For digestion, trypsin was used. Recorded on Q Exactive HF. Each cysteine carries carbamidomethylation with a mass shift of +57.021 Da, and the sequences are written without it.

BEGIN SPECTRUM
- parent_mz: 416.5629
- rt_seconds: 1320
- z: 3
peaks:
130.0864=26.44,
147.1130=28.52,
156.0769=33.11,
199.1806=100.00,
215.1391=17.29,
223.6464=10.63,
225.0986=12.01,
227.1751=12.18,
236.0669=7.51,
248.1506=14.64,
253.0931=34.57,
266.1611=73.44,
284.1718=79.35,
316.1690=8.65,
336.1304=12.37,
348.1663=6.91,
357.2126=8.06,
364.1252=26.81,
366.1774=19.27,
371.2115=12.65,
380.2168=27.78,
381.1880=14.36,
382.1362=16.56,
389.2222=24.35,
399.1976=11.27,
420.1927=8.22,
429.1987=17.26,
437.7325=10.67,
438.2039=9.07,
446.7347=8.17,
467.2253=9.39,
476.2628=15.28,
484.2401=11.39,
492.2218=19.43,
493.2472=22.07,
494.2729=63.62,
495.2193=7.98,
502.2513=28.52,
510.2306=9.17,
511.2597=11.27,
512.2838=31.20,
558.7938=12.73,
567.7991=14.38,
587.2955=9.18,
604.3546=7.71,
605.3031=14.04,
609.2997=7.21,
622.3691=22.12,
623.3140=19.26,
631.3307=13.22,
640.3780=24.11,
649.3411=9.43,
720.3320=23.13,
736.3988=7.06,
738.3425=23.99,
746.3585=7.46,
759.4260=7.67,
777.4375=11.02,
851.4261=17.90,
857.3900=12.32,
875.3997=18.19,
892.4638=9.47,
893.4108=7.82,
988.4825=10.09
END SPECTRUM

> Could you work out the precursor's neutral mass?
The m/z less the proton mass (1.00728), all multiplied by 3, is 1246.667 Da.

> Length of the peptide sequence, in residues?
10 amino acid residues.

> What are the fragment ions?
147.11 is y1+ +K, 284.17 is y2+ +H, 399.20 is y3+ +D, 512.28 is y4+ +L, 640.38 is y5+ +K, 777.44 is y6+ +H, 389.22 is y6++, 892.46 is y7+ +D, 446.73 is y7++, 511.26 is y8++ +E, 567.80 is y9++ +I, 227.18 is b2+ +LI, 736.40 is b6+, 130.09 is y1-NH3+, 266.16 is y2-H2O+, 381.19 is y3-H2O+, 494.27 is y4-H2O+, 622.37 is y5-H2O+, 759.43 is y6-H2O+, 380.22 is y6-H2O++, 437.73 is y7-H2O++, 502.25 is y8-H2O++, 558.79 is y9-H2O++, 199.18 is a2+, 225.10 is internal-DH-CO, 253.09 is internal-DH, 357.21 is internal-KLD, 364.13 is internal-EDH-H2O, 366.18 is internal-LDH, 382.14 is internal-EDH, 495.22 is internal-IEDH, 510.23 is internal-EDHK

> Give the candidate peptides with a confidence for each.
LIEDHKLDHK - very strong

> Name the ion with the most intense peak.
The signal at m/z 199.1806 corresponds to a2+, namely the first 2 residues (LI), charge 1+, minus CO.